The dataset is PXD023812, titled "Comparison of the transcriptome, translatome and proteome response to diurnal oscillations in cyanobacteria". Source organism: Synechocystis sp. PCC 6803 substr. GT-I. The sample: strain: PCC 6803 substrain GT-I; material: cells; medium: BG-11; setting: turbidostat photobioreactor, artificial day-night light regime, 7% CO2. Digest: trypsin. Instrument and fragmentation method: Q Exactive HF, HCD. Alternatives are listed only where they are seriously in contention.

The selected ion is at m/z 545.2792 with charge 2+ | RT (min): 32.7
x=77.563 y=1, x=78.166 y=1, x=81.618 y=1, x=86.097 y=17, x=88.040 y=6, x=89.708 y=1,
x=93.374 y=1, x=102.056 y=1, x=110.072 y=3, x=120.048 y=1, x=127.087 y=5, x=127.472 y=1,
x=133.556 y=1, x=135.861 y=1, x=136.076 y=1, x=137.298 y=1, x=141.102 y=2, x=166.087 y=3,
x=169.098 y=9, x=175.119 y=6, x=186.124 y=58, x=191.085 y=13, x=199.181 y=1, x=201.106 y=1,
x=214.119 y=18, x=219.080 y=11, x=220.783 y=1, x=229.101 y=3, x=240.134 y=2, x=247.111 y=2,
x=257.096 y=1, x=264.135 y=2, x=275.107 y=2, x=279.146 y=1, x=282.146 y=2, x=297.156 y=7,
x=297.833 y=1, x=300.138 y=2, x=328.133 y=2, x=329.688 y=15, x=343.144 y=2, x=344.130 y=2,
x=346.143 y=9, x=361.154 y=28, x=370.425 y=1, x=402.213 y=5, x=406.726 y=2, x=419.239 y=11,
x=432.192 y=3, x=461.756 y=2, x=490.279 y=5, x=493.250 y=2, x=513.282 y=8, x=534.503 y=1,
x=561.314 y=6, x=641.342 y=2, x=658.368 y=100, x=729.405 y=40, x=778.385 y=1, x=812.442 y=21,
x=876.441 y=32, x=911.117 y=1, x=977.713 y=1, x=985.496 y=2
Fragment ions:
  175.12 y1
  419.24 y3
  490.28 y4
  561.31 y5
  658.37 y6
  329.69 y6^2+
  729.41 y7
  876.44 y8
  214.12 b2
  361.15 b3
  432.19 b4
  402.21 y3-NH3
  641.34 y6-NH3
  812.44 y8-CH4SO
  297.16 b3-CH4SO
  343.14 b3-H2O
  344.13 b3-NH3
  186.12 a2
  513.28 prec-CH4SO^2+
  141.10 int(AP-CO)
  169.10 int(AP)
  191.09 int(M(ox)A-CO)
  219.08 int(M(ox)A)
  240.13 int(APA)
  247.11 int(VM(ox))
ID: NVM(ox)APAAPFR (very high, 99%)
Mods: oxidation on M3
Theoretical neutral mass: 1088.5437 Da
From protein: Sulfite reductase [ferredoxin] (sir, P72854)
Protein positions: 145-154
Organism: Synechocystis sp.
Residues the ladder does not order: N1-V2, P8-F9